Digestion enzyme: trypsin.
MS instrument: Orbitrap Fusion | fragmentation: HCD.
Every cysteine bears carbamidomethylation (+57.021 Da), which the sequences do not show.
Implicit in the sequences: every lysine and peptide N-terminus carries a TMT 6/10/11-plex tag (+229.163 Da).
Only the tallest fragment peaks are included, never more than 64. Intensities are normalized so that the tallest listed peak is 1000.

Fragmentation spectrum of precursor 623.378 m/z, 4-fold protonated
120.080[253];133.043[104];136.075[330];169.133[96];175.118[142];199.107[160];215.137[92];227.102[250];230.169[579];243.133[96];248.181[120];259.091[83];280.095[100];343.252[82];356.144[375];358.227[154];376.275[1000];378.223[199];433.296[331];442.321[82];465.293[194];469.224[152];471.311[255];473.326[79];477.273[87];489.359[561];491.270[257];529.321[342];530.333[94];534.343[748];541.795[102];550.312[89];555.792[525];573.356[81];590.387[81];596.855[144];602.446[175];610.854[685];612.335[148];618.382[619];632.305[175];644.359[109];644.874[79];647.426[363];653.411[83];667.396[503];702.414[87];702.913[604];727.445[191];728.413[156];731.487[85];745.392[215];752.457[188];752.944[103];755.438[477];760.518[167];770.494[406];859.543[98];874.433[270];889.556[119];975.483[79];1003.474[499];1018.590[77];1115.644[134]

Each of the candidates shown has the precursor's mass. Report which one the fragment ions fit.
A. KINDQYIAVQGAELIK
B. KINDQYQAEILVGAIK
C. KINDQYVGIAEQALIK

Answer A: KINDQYIAVQGAELIK. Tally of matched b and y ions: 11 for A, 5 for B and 6 for C.

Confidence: 99%
Peak identities:
376.275  y1
489.359  y2
602.446  y3
731.487  y4
859.543  y6
465.293  b4^2
529.321  b5^2
610.854  b6^2
667.396  b7^2
702.913  b8^2
752.457  b9^2
136.075  immonium Y
230.169  intact tag